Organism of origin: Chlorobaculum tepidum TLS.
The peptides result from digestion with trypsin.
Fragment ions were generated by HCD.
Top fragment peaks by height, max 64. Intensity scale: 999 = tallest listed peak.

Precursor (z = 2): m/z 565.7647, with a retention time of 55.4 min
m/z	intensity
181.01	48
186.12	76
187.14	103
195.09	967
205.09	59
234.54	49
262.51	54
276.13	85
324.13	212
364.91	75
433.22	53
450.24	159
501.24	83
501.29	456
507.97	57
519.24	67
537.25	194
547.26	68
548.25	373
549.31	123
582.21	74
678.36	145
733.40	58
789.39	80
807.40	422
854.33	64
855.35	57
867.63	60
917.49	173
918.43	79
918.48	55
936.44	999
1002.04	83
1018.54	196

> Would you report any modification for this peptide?
None to report.

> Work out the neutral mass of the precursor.
1129.515 Da, found by subtracting 1.00728 from the m/z and multiplying the difference by 2.

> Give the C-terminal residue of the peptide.
It is arginine (R).

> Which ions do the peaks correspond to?
450.24 -> y3 +FQR, 549.31 -> y4 +V, 678.36 -> y5 +E, 807.40 -> y6 +E, 936.44 -> y7 +E, 537.25 -> y8++ +H, 195.09 -> b2 +GH, 324.13 -> b3 +E, 582.21 -> b5 +EE, 433.22 -> y3-NH3, 789.39 -> y6-H2O, 918.43 -> y7-H2O, 276.13 -> internal-FQ

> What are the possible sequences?
GHEEEVFQR
Match probability: 0.99

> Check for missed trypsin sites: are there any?
None present.

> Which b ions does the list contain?
b2, b3 and b5.

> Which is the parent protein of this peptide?
Putative regulatory protein FmdB zinc ribbon domain-containing protein (CT2097, Q8KAQ9), residues 12 to 20.